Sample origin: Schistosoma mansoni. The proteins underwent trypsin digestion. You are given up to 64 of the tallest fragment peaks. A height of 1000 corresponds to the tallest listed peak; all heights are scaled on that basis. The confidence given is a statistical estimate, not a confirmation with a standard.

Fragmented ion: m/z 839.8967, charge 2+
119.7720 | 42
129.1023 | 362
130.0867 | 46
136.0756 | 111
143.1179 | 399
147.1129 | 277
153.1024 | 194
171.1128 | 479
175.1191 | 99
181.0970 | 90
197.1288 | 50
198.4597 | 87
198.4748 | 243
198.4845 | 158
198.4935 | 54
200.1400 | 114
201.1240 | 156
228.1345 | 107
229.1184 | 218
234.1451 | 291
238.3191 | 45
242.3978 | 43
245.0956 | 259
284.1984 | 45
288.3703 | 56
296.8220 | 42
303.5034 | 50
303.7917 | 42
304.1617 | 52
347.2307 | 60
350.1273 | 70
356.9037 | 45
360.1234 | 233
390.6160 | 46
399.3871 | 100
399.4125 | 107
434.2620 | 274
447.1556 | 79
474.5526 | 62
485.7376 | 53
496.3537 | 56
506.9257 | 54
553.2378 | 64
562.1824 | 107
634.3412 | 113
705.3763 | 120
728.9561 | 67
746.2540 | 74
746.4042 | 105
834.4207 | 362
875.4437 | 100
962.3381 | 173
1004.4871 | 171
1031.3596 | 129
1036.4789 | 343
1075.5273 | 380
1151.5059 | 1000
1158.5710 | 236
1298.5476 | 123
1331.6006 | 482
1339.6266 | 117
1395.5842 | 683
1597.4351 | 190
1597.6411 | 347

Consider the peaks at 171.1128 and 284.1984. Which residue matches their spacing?
For a gap of 113.0856, the match is leucine or isoleucine (L/I), with residue mass 113.0841.

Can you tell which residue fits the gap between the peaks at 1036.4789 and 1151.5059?
gap=115.0270; residue=aspartate (D); residue mass=115.0269

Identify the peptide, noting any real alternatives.
GILPM[+15.9949]DSDEAAESLSK, 99%

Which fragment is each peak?
y11 (1151.51), y13 (1395.58), y13-CH4SO (1331.60), b2 (171.11), a2 (143.12), y1-H2O (129.10), y8 (834.42), y10 (1036.48), y2 (234.15), y1 (147.11), y4 (434.26), internal PM[+15.9949] (245.10), internal PM[+15.9949]D (360.12), b2-H2O (153.10), internal SL (201.12), y12 (1298.55), y7 (705.38), y6 (634.34), internal PM[+15.9949]DSD (562.18), internal PM[+15.9949]DS (447.16), y3 (347.23), y1-NH3 (130.09), b3 (284.20)

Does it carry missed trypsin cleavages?
The peptide contains none.

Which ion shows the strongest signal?
That peak, m/z 1151.5059, is y11: the last 11 residues (DSDEAAESLSK), charge 1+.

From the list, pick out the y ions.
y1, y2, y3, y4, y6, y7, y8, y10, y11, y12 and y13.

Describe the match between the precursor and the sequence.
We calculate m/z 839.8956, so the error is +1.3 ppm.